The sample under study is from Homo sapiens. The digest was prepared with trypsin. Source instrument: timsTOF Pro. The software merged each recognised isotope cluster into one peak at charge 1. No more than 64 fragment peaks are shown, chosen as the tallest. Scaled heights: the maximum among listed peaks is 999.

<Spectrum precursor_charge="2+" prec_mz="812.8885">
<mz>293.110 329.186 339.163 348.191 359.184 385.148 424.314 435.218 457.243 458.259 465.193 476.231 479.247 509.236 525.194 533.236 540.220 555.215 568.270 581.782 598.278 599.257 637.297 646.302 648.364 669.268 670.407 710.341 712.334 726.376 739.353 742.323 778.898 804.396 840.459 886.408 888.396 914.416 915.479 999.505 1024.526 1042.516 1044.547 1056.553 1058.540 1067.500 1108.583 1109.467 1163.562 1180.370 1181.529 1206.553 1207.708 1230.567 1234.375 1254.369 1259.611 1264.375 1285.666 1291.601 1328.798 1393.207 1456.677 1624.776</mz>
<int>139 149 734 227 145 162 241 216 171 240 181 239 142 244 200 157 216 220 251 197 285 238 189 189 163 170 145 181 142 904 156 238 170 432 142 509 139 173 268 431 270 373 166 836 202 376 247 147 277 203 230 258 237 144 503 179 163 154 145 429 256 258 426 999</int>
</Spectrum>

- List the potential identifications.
  1) VAYEYLC(+57.02)HLEEAK [very high]

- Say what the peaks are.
  y3-18 329.186
y4 476.231
y9(2+) 581.782
y10-18(2+) 637.297
y10(2+) 646.302
y6 726.376
y7 886.408
y8 999.505
y10 1291.601
p 1624.776

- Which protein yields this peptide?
  Ras GTPase-activating-like protein IQGAP1 (IQGAP1, P46940), residues 39 to 51.

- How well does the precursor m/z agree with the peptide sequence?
  Against the calculated m/z of 812.8874, the error is +1.3 ppm.

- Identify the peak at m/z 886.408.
  The m/z 886.408 peak is y7, meaning the last 7 residues (CHLEEAK), charge 1+.

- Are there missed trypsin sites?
  None were missed.